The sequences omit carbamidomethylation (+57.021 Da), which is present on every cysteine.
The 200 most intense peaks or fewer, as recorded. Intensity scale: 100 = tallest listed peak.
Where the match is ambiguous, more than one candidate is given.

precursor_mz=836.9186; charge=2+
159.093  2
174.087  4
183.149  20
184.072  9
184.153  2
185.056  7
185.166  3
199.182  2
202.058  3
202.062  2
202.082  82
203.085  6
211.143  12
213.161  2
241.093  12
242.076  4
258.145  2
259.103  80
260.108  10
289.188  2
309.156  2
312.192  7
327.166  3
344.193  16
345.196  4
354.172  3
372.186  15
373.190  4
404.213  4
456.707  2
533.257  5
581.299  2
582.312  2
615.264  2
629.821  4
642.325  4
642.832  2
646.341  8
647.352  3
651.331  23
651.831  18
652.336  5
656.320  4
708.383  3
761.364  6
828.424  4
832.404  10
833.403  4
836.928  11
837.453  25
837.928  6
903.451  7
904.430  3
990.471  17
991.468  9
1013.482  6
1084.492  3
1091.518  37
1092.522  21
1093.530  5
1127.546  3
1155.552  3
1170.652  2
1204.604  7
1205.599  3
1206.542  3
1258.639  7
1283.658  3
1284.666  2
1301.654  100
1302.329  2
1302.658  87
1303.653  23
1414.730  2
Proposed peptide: NSGLPITSAADLEDAAK
Match confidence: 99%
Modified residues: none
Molecular formula: C70H117N19O28
Theoretical neutral mass: 1671.8315 Da
Backbone bonds with an ion: 12 of 16
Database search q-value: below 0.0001
Protein: Succinate--CoA ligase [GDP-forming] subunit beta, mitochondrial (SUCLG2, A0A061I209)
Protein positions: 454-470
Residues the ladder does not order: N1-S2, S8-A9, A15-K17
Identified fragments: y3 = 289.188 | y4 = 404.213 | y5 = 533.257 | y6 = 646.341 | y7 = 761.364 | y8 = 832.404 | y10 = 990.471 | y11 = 1091.518 | y12 = 1204.604 | y13 = 1301.654 | y13++ = 651.331 | y14 = 1414.730 | b2 = 202.082 | b3 = 259.103 | b4 = 372.186 | y13-H2O = 1283.658 | y13-H2O++ = 642.325 | b2-H2O = 184.072 | b2-NH3 = 185.056 | b3-H2O = 241.093 | b3-NH3 = 242.076 | b4-H2O = 354.172 | a2 = 174.087 | a4 = 344.193 | int(LP-CO) = 183.149 | int(LP) = 211.143 | int(SGL) = 258.145 | int(PIT) = 312.192 | int(LP-CO) 13C = 184.153 | b2 13C = 203.085 | b3 13C = 260.108 | a4 13C = 345.196 | b4 13C = 373.190 | y13-H2O++ 13C = 642.832 | y13++ 13C = 651.831 | y13++ 13C2 = 652.336 | y8 13C = 833.403 | y10 13C = 991.468 | y11 13C = 1092.522 | y11 13C2 = 1093.530 | y12 13C = 1205.599 | y13-H2O 13C = 1284.666 | y13 13C = 1302.658 | y13 13C2 = 1303.653

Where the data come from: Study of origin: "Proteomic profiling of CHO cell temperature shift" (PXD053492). Sample from Cricetulus griseus. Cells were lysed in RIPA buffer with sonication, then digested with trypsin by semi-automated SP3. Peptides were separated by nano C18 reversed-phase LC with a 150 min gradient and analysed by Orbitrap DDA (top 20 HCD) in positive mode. Sample details: strain: CHO-K1 (monoclonal antibody producing); material: cells; medium: SFM-II; treatment: 37 °C (no shift). Peptides were generated by digestion with trypsin. Instrument: Orbitrap Eclipse; fragmentation: HCD.